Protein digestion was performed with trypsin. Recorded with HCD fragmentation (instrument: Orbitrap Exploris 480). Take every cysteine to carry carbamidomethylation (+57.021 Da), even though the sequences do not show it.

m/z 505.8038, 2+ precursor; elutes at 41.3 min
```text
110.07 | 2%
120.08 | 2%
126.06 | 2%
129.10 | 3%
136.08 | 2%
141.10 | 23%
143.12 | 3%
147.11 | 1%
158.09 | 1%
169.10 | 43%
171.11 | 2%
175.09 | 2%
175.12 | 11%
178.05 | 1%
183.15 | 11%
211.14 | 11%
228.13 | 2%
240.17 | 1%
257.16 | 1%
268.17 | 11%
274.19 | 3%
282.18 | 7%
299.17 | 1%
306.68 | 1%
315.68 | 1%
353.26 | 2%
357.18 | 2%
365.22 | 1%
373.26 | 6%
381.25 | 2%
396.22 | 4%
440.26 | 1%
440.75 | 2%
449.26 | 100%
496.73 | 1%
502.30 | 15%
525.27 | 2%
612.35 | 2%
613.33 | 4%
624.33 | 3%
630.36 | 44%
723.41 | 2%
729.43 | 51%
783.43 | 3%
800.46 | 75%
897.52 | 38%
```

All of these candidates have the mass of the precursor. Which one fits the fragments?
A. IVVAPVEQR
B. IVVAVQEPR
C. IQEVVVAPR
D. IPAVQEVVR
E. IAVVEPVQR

Select D (IPAVQEVVR).

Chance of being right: 99%
Labelled peaks: 141.10 is internal PA-CO, 143.12 is internal AV-CO, 158.09 is y1-NH3, 169.10 is internal PA, 171.11 is internal AV, 175.12 is y1, 183.15 is a2, 211.14 is b2, 228.13 is internal VQ, 257.16 is y2-NH3, 268.17 is internal PAV, 274.19 is y2, 282.18 is b3, 299.17 is internal AVQ, 306.68 is y5-H2O++, 315.68 is y5++, 353.26 is a4, 357.18 is internal VQE, 365.22 is y6++, 373.26 is y3, 381.25 is b4, 396.22 is internal PAVQ, 440.26 is y8-H2O++, 440.75 is y8-NH3++, 449.26 is y8++, 502.30 is y4, 525.27 is internal PAVQE, 612.35 is y5-H2O, 613.33 is y5-NH3, 624.33 is internal PAVQEV, 630.36 is y5, 729.43 is y6, 783.43 is y7-NH3, 800.46 is y7, 897.52 is y8